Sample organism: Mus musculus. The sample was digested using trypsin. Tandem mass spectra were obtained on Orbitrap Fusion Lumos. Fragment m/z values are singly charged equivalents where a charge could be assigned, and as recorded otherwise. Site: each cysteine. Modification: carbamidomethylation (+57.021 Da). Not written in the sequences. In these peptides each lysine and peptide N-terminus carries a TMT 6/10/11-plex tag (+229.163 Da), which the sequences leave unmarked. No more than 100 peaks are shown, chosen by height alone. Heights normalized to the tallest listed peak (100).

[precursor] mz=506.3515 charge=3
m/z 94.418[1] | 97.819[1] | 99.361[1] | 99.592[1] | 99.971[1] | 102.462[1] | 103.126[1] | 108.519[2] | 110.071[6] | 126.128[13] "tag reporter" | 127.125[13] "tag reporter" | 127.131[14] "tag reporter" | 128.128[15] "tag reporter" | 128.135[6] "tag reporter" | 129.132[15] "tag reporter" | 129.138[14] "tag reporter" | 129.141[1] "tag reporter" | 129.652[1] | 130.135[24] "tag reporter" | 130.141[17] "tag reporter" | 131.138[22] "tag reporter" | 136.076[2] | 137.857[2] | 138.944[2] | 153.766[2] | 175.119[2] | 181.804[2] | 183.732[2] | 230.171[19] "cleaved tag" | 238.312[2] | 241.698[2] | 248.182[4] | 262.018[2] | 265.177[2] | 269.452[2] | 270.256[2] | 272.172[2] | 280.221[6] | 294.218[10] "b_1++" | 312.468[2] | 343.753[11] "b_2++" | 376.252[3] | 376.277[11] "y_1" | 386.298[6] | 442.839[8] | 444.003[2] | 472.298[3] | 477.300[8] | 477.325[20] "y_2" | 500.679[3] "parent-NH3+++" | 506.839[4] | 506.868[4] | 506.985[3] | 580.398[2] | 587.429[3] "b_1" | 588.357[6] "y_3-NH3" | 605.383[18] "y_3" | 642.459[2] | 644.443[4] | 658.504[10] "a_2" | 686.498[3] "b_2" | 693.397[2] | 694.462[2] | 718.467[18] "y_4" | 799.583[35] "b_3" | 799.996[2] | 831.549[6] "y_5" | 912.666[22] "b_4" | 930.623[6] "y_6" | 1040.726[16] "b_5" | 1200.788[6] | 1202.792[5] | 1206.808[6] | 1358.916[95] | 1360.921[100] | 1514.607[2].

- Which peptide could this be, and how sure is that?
  1. KVLIQTK, probability 99%